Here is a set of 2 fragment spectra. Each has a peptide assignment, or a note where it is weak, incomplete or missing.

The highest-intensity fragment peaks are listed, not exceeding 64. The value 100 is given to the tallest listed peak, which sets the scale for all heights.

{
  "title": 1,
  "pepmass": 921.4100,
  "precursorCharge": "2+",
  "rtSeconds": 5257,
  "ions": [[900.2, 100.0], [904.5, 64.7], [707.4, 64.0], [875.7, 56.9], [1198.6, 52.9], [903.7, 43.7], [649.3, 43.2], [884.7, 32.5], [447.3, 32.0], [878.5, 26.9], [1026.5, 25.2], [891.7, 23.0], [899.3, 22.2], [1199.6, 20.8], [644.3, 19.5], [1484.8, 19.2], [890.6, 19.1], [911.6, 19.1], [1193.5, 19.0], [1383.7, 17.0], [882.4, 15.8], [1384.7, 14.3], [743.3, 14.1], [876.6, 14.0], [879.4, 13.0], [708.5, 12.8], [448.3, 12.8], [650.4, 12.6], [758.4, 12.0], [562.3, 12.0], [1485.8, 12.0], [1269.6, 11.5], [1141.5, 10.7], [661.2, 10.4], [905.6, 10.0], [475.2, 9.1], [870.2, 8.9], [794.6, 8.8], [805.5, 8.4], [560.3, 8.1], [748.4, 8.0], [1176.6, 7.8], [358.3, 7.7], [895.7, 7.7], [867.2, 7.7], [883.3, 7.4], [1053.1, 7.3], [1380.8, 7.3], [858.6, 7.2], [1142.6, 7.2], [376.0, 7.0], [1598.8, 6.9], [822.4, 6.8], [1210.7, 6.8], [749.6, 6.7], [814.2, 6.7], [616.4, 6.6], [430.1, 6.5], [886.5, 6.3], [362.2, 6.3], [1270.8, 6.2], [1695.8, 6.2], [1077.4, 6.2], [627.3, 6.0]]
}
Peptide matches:
#1 (+57.02)-WNTNAGDDYVSNGPFK 80%
Ion assignments:
ion	m/z
b2	358.3
y8-H2O 2+	447.3
y4	448.3
y5	562.3
a5	616.4
b5-NH3	627.3
b5	644.3
y6	649.3
y6 isotope	650.4
y7	748.4
y8	911.6
y9	1026.5
b9-NH3	1077.4
y10	1141.5
y10 isotope	1142.6
b10-NH3	1176.6
b10	1193.5
y11	1198.6
y11 isotope	1199.6
y12	1269.6
y12 isotope	1270.8
y13	1383.7
y13 isotope	1384.7
y14	1484.8
y14 isotope	1485.8
y15	1598.8
b15	1695.8

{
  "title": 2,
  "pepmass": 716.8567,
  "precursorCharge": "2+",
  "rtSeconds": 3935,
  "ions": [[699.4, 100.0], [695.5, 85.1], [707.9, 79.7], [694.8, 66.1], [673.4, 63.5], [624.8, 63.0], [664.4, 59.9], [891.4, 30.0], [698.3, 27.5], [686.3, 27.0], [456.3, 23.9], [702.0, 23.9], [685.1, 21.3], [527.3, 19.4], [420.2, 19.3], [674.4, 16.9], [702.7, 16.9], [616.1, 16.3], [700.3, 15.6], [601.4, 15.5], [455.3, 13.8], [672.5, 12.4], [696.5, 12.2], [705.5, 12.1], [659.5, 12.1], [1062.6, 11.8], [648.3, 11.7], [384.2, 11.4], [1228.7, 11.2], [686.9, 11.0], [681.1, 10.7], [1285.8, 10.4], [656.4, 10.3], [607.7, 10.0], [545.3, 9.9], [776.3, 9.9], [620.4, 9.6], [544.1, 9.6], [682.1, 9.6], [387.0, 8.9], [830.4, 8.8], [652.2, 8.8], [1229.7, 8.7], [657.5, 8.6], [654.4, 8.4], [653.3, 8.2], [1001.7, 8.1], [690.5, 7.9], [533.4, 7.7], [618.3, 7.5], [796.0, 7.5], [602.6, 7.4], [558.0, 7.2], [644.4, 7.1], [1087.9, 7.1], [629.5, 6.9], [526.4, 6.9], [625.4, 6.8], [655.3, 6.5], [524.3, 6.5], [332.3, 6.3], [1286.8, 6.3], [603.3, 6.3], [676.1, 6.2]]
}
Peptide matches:
#1 AIWK(+43.01)DQDISGEK 60%
#2 (+43.01)-AIWKDQDISGEK 30%
Ion assignments (first sequence):
ion	m/z
y4	420.2
b4-H2O	524.3
y5	533.4
y10 2+	624.8
a5	629.5
y6	648.3
parent-H2O 2+	707.9
y7	776.3
y8	891.4
y9	1062.6

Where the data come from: Organism(s): Bacillus subtilis subsp. subtilis str. 168. It compares small protein enrichment on small-pore solid phase material, alternative proteases to trypsin (Lys-C, Arg-C, chymotrypsin) and a proteogenomic search database, and applies the protocol to cells grown under 14 conditions. Recorded for this sample: strain: 168 trp+; material: cells; extract: Lys-C digest; method: LTQ Orbitrap Elite, CID. Proteins were cut into peptides with trypsin. Fragmentation was done with CID. Expect fragment mass errors of up to 0.5 m/z.